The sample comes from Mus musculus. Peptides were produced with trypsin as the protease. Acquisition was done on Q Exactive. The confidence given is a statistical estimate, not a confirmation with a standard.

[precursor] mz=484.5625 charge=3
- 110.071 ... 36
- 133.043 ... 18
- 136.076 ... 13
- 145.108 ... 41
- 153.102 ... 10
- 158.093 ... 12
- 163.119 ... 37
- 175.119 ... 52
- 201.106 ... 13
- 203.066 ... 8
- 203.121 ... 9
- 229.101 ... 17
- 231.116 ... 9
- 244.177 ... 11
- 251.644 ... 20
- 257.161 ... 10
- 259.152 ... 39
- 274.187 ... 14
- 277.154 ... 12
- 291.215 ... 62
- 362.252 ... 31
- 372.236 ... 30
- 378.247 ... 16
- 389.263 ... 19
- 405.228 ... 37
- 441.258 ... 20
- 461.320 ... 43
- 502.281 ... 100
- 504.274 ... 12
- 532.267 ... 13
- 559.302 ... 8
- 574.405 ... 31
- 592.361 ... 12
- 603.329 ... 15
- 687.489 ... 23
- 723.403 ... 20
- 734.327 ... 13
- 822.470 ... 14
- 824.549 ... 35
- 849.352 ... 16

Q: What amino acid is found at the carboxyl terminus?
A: Arginine (R)

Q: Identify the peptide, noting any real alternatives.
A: [+144.1021]-NLC[+57.0215]SDDTPMVR
Match probability: 99%

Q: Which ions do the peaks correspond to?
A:
- 133.043: C(cam) immonium
- 145.108: whole tag
- 158.093: y(1)-NH3
- 175.119: y(1)
- 201.106: internal-PM-CO
- 203.066: internal-SD
- 203.121: internal-MV-CO
- 229.101: internal-PM
- 231.116: internal-MV
- 251.644: y(4)++
- 257.161: y(2)-NH3
- 259.152: b(1)
- 274.187: y(2)
- 372.236: b(2)
- 405.228: y(3)
- 502.281: y(4)
- 504.274: a(3)
- 532.267: b(3)
- 603.329: y(5)
- 734.327: b(5)
- 849.352: b(6)

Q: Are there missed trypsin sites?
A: Missed cleavages: none.

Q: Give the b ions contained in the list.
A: b1, b2, b3, b5 and b6.

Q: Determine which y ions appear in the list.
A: y1, y2, y3, y4 and y5.